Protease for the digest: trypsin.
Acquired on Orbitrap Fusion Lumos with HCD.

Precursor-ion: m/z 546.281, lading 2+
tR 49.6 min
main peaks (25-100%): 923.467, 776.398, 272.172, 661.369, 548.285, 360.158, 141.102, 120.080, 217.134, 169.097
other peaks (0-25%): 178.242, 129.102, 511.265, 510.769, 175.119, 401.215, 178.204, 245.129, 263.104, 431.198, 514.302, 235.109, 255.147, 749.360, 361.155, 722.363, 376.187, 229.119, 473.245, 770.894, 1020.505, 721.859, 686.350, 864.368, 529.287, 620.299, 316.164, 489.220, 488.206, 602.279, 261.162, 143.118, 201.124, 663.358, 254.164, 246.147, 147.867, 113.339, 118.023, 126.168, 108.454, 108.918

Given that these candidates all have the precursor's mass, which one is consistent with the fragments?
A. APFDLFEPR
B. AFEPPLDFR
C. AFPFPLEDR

APFDLFEPR, choice A. Matched b and y ions stand at 12 for A, 3 for B and 5 for C.

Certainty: high, 99%
Fragment assignments:
m/z 120.080: F immonium
m/z 141.102: a2
m/z 169.097: b2
m/z 175.119: y1
m/z 201.124: int(DL-CO)
m/z 217.134: int(PF-CO)
m/z 229.119: int(DL)
m/z 235.109: int(FD-CO)
m/z 245.129: int(PF)
m/z 255.147: y2-NH3
m/z 261.162: int(LF)
m/z 263.104: int(FD)
m/z 272.172: y2
m/z 316.164: b3
m/z 360.158: int(PFD)
m/z 376.187: int(FDL)
m/z 401.215: y3
m/z 431.198: b4
m/z 510.769: y8++
m/z 548.285: y4
m/z 661.369: y5
m/z 776.398: y6
m/z 923.467: y7
m/z 1020.505: y8